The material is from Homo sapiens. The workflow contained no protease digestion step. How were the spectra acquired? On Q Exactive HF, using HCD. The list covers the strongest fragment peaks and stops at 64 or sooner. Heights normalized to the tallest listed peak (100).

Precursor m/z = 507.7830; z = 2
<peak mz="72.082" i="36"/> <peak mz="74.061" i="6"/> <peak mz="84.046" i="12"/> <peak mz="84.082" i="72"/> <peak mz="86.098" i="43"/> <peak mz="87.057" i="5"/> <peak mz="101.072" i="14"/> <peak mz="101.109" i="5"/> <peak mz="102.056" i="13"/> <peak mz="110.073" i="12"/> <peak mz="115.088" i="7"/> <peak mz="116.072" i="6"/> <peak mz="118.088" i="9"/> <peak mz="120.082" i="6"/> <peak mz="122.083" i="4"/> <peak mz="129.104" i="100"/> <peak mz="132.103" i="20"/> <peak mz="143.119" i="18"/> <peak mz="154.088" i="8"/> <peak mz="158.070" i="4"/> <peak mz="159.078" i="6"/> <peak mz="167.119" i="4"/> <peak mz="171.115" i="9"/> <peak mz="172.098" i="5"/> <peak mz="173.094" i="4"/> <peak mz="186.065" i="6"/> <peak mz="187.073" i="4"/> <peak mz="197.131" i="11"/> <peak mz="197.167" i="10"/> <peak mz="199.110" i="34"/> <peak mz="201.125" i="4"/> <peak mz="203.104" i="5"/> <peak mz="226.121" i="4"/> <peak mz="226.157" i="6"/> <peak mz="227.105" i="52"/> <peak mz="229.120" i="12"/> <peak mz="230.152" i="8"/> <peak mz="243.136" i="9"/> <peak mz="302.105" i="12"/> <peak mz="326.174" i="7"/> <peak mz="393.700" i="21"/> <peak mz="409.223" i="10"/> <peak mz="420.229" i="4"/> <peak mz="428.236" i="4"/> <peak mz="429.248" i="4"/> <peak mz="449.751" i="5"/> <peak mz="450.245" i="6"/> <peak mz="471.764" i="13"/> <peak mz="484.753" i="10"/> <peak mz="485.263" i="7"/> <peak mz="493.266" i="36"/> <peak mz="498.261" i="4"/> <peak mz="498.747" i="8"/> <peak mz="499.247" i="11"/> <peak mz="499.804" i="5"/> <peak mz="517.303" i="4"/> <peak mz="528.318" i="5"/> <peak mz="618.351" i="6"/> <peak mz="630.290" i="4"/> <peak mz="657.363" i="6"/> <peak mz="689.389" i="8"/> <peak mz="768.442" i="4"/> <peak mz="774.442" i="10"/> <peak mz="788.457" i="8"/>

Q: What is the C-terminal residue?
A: Leucine or isoleucine, symbol L/I.

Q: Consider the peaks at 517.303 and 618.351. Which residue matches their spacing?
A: Subtraction gives 101.048, which matches the residue mass of threonine (T) (101.048).

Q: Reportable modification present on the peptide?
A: None.

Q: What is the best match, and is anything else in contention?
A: PEVATKQEL
ID confidence: 0.99

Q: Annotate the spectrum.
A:
132.103 → y1
517.303 → y4
618.351 → y5
689.389 → y6
788.457 → y7
227.105 → b2
326.174 → b3
498.261 → b5
243.136 → y2-H2O
450.245 → y8-H2O(2+)
199.110 → a2
429.248 → int. ATKQ
72.082 → imm. V
74.061 → imm. T
84.046 → imm. E-H2O
84.082 → imm. K-NH3
86.098 → imm. L/I
101.072 → imm. Q
101.109 → imm. K
102.056 → imm. E

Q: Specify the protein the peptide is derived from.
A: DNA ligase 1 (LIG1, P18858), residues 203 to 211.

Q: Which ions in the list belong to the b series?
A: b2, b3 and b5.

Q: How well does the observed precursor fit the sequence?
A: The calculated m/z equals 507.7769; accordingly, the error equals +11.9 ppm.

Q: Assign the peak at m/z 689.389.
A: The peak at m/z 689.389 is assigned to y6, which represents the last 6 residues (ATKQEL), charge 1+.